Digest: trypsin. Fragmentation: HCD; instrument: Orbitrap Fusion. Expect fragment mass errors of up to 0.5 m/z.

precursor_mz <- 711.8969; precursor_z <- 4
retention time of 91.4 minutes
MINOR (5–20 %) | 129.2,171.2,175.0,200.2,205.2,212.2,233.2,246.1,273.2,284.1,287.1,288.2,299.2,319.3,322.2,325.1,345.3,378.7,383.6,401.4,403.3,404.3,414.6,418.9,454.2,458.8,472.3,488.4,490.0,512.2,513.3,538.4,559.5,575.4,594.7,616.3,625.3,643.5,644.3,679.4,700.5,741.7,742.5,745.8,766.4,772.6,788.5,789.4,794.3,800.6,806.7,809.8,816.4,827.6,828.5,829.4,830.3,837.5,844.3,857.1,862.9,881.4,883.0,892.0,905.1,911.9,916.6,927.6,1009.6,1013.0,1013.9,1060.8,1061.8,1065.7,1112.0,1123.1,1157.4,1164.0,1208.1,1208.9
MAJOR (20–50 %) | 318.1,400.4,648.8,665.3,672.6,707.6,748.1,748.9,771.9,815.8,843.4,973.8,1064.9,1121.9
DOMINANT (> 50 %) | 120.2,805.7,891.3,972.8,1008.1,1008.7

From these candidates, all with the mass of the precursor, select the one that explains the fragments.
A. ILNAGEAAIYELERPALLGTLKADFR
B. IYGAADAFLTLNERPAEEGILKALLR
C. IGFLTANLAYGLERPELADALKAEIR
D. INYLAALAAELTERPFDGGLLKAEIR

Option C: IGFLTANLAYGLERPELADALKAEIR. Matched b and y fragment ions: 9 for A, 16 for B, 29 for C and 15 for D.

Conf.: almost certain, 99%
Marked peaks: F immonium 120.2 | b2 171.2 | y2 288.2 | b3 318.1 | y3-NH3 400.4 | y4 488.4 | y16+++ 594.7 | y5 616.3 | b7-NH3 700.5 | precursor-H2O++++ 707.6 | y13++ 741.7 | y20+++ 748.1 | y7 800.6 | y22+++ or y14++ 805.7 | y23+++ 843.4 | y15++ 862.9 | y16++ 891.3 | y17++ 972.8 | y18++ 1008.1 | y19++ 1064.9 | y20++ or b11 1121.9 | y21++ 1157.4 | y22++ 1208.1